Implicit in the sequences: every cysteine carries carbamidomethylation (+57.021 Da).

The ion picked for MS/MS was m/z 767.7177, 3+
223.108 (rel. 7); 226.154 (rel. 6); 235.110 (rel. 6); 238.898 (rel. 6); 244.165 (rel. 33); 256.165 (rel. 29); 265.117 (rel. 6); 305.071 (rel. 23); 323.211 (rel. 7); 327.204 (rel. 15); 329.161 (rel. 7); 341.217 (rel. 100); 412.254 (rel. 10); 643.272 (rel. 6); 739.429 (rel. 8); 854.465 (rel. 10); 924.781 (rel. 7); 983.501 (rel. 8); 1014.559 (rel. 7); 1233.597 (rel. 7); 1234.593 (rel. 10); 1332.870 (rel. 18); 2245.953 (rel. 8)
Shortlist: {"AAIAWGAGQELSYEDVEVAPPK": 0.90}
Mods: none
Elemental formula: C104H157N25O34
Mass error: -0.5 ppm
Share of listed intensity explained: 68%
Bond coverage: 9 of 21
Protein: S-(hydroxymethyl)glutathione dehydrogenase (SMACR_06557, A0A8S8ZYN4)
Residues: 13-34
Species: Sordaria macrospora
Order not fixed by the main ion series: A1-I3, W5-L11, S12-Y13, V16-V18, P21-K22
Identified fragments:
y2-H2O+	226.154
y2+	244.165
b3+	256.165
b4+	327.204
y3+	341.217
y4+	412.254
y7+	739.429
y8+	854.465
y9+	983.501
y11+	1233.597
y11+ M+1	1234.593

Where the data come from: The sample derives from Sordaria macrospora. Recorded for this sample: genotype: wild type; medium: SWG medium. Digested with trypsin. Recorded with HCD fragmentation (instrument: Q Exactive HF).